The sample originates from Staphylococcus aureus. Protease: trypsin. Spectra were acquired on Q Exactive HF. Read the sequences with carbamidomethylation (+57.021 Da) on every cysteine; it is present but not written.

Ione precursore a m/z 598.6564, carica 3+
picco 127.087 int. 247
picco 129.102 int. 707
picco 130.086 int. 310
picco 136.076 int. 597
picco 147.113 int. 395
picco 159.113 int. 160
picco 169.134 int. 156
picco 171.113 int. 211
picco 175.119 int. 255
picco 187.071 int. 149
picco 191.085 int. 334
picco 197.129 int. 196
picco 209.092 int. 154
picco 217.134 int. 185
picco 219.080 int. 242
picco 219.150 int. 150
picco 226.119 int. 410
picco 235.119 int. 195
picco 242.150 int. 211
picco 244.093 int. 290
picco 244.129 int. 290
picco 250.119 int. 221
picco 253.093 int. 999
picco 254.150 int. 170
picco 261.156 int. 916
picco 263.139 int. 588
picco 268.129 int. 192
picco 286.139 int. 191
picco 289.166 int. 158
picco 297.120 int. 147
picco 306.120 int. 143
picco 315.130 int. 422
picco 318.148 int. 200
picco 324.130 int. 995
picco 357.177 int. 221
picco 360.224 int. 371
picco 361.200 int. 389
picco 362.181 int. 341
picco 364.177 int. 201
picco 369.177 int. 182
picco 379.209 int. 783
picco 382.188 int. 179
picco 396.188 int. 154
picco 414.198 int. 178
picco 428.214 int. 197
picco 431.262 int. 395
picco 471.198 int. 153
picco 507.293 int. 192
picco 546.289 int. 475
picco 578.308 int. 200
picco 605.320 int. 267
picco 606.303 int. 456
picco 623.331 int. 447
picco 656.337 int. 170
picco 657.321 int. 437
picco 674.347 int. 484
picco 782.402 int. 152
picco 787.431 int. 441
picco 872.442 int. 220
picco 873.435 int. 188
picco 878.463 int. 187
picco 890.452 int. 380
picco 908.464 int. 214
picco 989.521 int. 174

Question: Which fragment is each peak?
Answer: y1+ +K 147.113 | y2+ +N 261.156 | y3+ +V 360.224 | y4+ +A 431.262 | y5+ +D 546.289 | y6+ +Q 674.347 | y7+ +I 787.431 | b2+ +QL 242.150 | b3+ +H 379.209 | b5+ +PF 623.331 | b8+ +PTS 908.464 | y1-H2O+ 129.102 | y1-NH3+ 130.086 | y2-NH3+ 244.129 | y6-H2O+ 656.337 | y6-NH3+ 657.321 | b3-H2O+ 361.200 | b3-NH3+ 362.181 | b5-H2O+ 605.320 | b5-NH3+ 606.303 | b8-H2O+ 890.452 | b9-H2O+ 989.521 | internal-AV 171.113 | internal-DA 187.071 | internal-HP 235.119 | internal-QD 244.093 | internal-PTS-H2O 268.129 | internal-PTS 286.139 | internal-QDA 315.130 | internal-IQD 357.177 | internal-HPF 382.188 | internal-QDAV 414.198 | internal-IQDA 428.214

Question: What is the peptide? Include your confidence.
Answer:
1) QLHPFPTSVIQDAVNK | confident, 99%

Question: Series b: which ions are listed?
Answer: b2, b3, b5 and b8.